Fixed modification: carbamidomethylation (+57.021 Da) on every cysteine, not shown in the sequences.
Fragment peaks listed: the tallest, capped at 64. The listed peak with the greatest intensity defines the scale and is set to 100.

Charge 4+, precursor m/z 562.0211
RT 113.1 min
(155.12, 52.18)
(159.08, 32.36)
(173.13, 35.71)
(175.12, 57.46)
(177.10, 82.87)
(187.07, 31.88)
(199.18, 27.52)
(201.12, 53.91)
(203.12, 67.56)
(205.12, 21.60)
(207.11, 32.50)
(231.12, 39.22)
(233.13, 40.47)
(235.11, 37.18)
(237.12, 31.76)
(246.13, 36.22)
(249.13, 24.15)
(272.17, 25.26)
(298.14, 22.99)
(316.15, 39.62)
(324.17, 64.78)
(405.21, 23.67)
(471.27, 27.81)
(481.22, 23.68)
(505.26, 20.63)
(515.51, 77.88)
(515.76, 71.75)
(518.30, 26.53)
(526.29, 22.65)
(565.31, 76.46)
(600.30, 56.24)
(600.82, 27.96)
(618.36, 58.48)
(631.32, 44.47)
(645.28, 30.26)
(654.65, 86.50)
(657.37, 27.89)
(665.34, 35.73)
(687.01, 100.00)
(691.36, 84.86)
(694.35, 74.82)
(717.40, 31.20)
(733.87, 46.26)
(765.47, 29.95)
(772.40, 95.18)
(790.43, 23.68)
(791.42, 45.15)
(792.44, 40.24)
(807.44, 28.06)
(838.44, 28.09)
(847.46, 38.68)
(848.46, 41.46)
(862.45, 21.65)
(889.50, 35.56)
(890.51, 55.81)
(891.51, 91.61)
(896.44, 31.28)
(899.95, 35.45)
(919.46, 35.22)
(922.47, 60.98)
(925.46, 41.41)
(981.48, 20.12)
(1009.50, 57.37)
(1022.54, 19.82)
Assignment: ADPYGFQHEVRPDN[+0.9840]SSVVAR
Probability: 0.85
Other contenders: another sequence or form [0.15]
Formula: C97H145N29O33
Theoretical neutral mass: 2244.0560 Da
Intensity explained: 25%
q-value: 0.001
Residues whose order the peaks leave open: A1-D2, G5-Q7, H8-E9, V10-N14, S15-A19
Explained peaks: 175.12 -> y1 | 618.36 -> y6 | 600.82 -> y11(2+) | 733.87 -> y13(2+) | 899.95 -> y16(2+) | 600.30 -> y16(3+) | 981.48 -> y17(2+) | 654.65 -> y17(3+) | 687.01 -> y18(3+) | 515.51 -> y18(4+) | 187.07 -> b2 | 159.08 -> a2 | 515.76 -> y18(4+) iso1

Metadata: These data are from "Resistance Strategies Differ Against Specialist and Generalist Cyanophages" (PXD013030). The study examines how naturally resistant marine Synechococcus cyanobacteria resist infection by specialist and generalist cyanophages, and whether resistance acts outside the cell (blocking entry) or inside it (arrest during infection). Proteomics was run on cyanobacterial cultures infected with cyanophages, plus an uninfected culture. The sample: organism: Synechococcus; treatment: cyanophage infection. Protease used: trypsin. Instrument: Q Exactive (fragmentation by HCD).